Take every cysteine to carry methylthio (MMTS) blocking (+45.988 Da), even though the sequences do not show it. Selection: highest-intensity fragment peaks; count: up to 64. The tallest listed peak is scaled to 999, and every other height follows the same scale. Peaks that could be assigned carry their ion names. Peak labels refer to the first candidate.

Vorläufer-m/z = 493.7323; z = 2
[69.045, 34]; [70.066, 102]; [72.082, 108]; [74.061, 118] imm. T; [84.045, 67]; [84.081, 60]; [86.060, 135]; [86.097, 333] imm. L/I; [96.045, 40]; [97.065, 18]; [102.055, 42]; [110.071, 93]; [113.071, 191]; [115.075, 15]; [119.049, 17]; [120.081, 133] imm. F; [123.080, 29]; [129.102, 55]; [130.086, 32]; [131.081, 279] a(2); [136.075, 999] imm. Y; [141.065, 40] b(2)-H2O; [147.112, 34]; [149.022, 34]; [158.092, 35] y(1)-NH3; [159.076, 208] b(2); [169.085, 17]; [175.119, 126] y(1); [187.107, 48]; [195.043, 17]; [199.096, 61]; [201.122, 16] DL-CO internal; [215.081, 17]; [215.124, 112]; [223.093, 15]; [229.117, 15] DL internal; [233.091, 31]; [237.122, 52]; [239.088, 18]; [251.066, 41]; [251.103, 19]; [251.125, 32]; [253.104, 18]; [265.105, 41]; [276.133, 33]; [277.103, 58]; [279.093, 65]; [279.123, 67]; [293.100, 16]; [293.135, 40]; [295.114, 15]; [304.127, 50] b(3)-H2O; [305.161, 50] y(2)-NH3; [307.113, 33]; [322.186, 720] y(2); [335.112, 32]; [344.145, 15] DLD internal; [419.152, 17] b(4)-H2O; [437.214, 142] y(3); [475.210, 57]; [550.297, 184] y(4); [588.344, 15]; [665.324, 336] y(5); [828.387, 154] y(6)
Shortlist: {"GTYDLDFR": 0.99}
Elemental formula: C44H63N11O15 | Matched intensity: 66% | Bonds covered: 6 of 7 | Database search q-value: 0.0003 | Organism: Homo sapiens | Observed mass: 985.450 Da | Order not shown by the fragments: G1-T2

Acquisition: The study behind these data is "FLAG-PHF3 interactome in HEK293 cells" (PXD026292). The sample was taken from Homo sapiens. Sample details: strain: HEK293T; material: cells (anti-FLAG immunoprecipitate); treatment: empty vector control; time: 48 h after transfection; extract: glycine eluate, trypsin digest. The proteins were cleaved with trypsin. The measurements used Q Exactive as the mass spectrometer and HCD for fragmentation.